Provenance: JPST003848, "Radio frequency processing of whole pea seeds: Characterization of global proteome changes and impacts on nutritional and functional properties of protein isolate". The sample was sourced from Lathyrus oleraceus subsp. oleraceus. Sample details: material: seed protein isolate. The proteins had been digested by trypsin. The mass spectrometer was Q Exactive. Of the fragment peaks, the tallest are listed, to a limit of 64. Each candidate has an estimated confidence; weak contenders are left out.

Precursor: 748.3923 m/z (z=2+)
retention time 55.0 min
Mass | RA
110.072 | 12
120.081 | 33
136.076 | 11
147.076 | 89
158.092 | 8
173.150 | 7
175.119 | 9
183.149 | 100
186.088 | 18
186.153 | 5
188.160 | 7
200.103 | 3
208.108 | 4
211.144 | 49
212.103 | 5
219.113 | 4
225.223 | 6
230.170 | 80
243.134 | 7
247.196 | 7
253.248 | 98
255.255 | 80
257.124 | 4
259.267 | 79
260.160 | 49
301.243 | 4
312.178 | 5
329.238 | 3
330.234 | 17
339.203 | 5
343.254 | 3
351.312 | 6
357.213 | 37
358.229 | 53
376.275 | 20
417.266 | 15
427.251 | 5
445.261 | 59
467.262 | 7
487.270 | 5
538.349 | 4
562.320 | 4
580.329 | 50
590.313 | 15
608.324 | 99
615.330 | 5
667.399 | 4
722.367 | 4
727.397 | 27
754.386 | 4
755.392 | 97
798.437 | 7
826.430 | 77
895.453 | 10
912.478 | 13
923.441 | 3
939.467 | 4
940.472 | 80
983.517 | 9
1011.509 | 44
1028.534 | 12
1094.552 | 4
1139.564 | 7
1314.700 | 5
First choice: [TMT6plex]-QSYFANAQPLQ
Confidence in the match: confident
Modified residues: a TMT 6/10/11-plex tag on the N-terminus; Chemical formula: C65[13C]4H103N16[15N]O20; Precursor error: +2.0 ppm; Share of listed intensity explained: 74%; Backbone bonds with an ion: 10 of 10; Neutral mass: 1494.770 Da; Peptide ends: one end was not made by the enzyme
Peak assignments: {"F immonium": 120.081, "Y immonium": 136.076, "y1": 147.076, "AN-CO internal": 158.092, "PL-CO internal": 183.149, "AN internal": 186.088, "AQ internal": 200.103, "PL internal": 211.144, "FA internal": 219.113, "intact tag": 230.170, "y2-NH3": 243.134, "ANA internal": 257.124, "y2": 260.160, "a1": 330.234, "y3-H2O": 339.203, "y3": 357.213, "b1": 358.229, "a2": 417.266, "b2-H2O": 427.251, "b2": 445.261, "y4-H2O": 467.262, "a3": 580.329, "b3-H2O": 590.313, "b3": 608.324, "a4": 727.397, "b4": 755.392, "a5": 798.437, "b5": 826.430, "a6": 912.478, "b6-NH3": 923.441, "b6": 940.472, "a7": 983.517, "b7": 1011.509, "b8": 1139.564}